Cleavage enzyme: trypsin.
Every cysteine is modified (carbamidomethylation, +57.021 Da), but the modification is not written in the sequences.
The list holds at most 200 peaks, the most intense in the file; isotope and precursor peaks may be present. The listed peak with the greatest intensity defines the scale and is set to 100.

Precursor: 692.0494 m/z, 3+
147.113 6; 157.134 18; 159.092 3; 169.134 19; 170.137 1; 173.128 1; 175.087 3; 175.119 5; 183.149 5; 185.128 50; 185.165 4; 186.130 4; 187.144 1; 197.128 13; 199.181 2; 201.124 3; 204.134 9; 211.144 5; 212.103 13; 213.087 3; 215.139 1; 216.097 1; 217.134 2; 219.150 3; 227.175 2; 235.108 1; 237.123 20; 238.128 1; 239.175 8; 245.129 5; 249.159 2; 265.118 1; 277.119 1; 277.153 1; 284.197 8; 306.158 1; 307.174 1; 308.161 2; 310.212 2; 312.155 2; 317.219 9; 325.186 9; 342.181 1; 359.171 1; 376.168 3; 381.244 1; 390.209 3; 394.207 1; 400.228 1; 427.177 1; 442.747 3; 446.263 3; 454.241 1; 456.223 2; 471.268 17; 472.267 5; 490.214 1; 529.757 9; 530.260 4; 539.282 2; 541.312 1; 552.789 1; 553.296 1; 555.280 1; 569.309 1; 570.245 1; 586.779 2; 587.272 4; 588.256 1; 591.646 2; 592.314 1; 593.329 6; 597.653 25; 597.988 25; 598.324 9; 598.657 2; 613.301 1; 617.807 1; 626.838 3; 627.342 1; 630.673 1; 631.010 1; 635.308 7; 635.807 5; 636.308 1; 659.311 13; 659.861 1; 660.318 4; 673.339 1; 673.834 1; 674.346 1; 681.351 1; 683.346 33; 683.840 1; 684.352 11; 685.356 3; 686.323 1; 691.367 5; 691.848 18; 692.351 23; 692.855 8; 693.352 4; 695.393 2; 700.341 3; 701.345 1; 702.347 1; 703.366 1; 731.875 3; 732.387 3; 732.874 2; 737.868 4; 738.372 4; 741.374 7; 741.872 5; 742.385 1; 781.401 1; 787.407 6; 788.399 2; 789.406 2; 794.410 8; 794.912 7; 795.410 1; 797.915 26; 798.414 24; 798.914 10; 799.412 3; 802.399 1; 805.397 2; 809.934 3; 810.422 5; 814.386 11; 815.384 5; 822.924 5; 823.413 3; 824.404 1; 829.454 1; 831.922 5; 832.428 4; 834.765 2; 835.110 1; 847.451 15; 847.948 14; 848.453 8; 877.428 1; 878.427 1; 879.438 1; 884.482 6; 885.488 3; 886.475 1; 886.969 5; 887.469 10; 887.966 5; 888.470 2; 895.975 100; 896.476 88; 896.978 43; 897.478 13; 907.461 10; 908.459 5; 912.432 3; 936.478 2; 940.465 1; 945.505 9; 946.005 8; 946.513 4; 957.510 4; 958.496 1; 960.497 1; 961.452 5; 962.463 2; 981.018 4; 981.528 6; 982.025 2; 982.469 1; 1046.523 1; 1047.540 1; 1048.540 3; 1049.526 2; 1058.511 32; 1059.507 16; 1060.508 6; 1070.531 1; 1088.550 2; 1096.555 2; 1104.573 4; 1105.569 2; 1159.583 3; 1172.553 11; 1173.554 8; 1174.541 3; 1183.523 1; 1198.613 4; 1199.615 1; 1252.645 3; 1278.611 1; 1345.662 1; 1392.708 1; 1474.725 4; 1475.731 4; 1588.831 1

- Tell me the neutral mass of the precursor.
  It comes to 2073.126 Da, via (m/z − 1.00728) × 3.

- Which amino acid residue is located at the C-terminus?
  Lysine (K).

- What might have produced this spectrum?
  * LAVPVINDRPDYKFELGK (very strong, 99%)

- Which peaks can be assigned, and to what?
  147.113 → y1
157.134 → a2
169.134 → int VP-CO
170.137 → int VP-CO 13C
185.128 → b2
186.130 → b2 13C
197.128 → int VP
204.134 → y2
213.087 → int PD
277.119 → int FE
284.197 → b3
310.212 → int PVI
317.219 → y3
442.747 → y7²⁺
446.263 → y4
539.282 → int PVIND
593.329 → y5
597.653 → y15³⁺
597.988 → y15³⁺ 13C
598.324 → y15³⁺ 13C2
598.657 → y15³⁺ 13C3
626.838 → y10²⁺
627.342 → y10²⁺ 13C
630.673 → y16³⁺
631.010 → y16³⁺ 13C
741.374 → y12²⁺
741.872 → y12²⁺ 13C
797.915 → y13²⁺
798.414 → y13²⁺ 13C
798.914 → y13²⁺ 13C2
799.412 → y13²⁺ 13C3
847.451 → y14²⁺
847.948 → y14²⁺ 13C
848.453 → y14²⁺ 13C2
884.482 → y7
885.488 → y7 13C
886.969 → y15-H2O²⁺
887.469 → y15-NH3²⁺
887.966 → y15-NH3²⁺ 13C
888.470 → y15-NH3²⁺ 13C2
895.975 → y15²⁺
896.476 → y15²⁺ 13C
896.978 → y15²⁺ 13C2
897.478 → y15²⁺ 13C3
945.505 → y16²⁺
946.005 → y16²⁺ 13C
946.513 → y16²⁺ 13C2